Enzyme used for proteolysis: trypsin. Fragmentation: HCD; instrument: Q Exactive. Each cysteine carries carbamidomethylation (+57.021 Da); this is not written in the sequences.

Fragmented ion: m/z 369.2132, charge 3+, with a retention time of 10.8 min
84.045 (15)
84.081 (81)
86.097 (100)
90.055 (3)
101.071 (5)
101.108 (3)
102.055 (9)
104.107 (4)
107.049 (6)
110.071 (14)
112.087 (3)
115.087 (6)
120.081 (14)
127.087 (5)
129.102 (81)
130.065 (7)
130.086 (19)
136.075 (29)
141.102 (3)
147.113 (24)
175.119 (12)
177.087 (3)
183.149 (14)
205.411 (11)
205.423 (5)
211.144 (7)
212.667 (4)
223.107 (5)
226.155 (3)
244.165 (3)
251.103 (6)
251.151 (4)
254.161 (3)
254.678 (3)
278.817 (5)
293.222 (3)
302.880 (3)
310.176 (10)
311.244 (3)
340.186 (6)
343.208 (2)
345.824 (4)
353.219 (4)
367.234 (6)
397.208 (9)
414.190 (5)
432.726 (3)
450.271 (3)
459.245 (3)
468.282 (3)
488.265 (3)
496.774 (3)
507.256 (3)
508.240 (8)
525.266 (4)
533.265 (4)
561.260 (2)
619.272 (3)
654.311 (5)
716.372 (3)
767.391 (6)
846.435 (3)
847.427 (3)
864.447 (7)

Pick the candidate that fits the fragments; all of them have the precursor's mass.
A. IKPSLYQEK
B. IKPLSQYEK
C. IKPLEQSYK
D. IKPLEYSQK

IKPLEQSYK, listed as C.

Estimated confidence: firm
Marked peaks: y1+ +K at 147.113, y2+ +Y at 310.176, y3+ +S at 397.208, y4+ +Q at 525.266, y5+ +E at 654.311, y6+ +L at 767.391, y7+ +P at 864.447, y7++ at 432.726, y8++ +K at 496.774, y1-H2O+ at 129.102, y1-NH3+ at 130.086, y4-H2O+ at 507.256, y4-NH3+ at 508.240, y7-H2O+ at 846.435, y8-NH3++ at 488.265, a3+ at 311.244, int. PLE at 340.186, int. KPLE at 468.282, Imm-E-H2O at 84.045, Imm-K-NH3 at 84.081, Imm-L/I at 86.097, Imm-Q at 101.071, Imm-K at 101.108, Imm-E at 102.055, Imm-Y at 136.075